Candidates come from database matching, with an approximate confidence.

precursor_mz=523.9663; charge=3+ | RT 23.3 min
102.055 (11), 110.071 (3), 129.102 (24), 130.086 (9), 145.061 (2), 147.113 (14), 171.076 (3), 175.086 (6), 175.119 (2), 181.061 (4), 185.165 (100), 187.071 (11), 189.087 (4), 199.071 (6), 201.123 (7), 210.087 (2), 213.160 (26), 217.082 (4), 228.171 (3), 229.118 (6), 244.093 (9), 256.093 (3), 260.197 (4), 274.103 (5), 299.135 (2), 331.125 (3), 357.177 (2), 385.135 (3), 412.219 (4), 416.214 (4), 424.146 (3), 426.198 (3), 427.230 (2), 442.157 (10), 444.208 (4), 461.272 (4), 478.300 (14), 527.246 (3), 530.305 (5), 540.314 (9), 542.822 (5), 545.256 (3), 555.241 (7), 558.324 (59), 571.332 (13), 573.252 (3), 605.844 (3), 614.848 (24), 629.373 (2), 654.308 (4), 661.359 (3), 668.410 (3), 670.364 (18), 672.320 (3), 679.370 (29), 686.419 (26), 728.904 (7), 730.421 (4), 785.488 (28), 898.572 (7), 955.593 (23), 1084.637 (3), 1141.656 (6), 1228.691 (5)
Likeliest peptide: LVESGEGLVKPGGSLK 0.99
Mods: none
Monoisotopic mass: 1568.8774 Da
Explained intensity: 87%
Order not fixed by the main ion series: G12-S14
Peak annotations: 102.055 (imm E), 129.102 (y1-H2O+), 130.086 (y1-NH3+), 145.061 (int. SG), 147.113 (y1+), 185.165 (a2+), 187.071 (int. GE), 189.087 (int. ES-CO), 199.071 (int. ES-H2O), 201.123 (int. SL), 213.160 (b2+), 217.082 (int. ES), 228.171 (int. VK), 229.118 (int. VE), 244.093 (int. GEG), 256.093 (int. ESG-H2O), 260.197 (y2+), 274.103 (int. ESG), 299.135 (int. PGGS), 331.125 (int. SGEG), 357.177 (int. GEGL), 412.219 (int. PGGSL), 461.272 (y5+), 478.300 (y10++), 540.314 (y6-H2O+), 542.822 (y11++), 558.324 (y6+), 571.332 (y12++), 605.844 (y13-H2O++), 614.848 (y13++), 654.308 (b7-H2O+), 668.410 (y7-H2O+), 670.364 (y14-H2O++), 672.320 (b7+), 679.370 (y14++), 686.419 (y7+), 728.904 (y15++), 785.488 (y8+), 898.572 (y9+), 955.593 (y10+), 1084.637 (y11+), 1141.656 (y12+), 1228.691 (y13+)

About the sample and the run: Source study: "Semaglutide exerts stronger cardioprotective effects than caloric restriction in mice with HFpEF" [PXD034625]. The sample originates from Mus musculus. Sample conditions: material: blood plasma. Protease used: trypsin. Fragmentation by HCD.